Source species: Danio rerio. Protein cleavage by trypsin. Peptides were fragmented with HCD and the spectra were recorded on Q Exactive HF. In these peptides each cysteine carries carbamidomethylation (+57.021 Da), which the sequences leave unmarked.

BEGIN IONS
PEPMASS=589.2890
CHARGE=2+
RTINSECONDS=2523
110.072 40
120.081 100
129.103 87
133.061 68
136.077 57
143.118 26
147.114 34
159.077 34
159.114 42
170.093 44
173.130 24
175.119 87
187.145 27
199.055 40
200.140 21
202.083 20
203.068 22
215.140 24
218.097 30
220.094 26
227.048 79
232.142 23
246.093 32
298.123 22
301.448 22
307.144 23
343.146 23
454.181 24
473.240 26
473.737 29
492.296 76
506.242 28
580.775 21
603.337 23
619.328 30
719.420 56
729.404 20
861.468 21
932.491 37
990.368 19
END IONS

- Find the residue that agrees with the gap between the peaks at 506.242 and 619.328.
  Spacing 113.086 -> leucine or isoleucine (L/I), residue mass 113.084.

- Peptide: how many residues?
  Peptide length = 10 residues.

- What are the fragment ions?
  129.103 y1-H2O | 147.114 y1 | 218.097 a2 | 246.093 b2 | 307.144 y2 | 506.242 y4 | 580.775 prec-NH3²⁺ | 619.328 y5 | 932.491 y8

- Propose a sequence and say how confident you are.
  NMAEIIAQCK
How sure: secure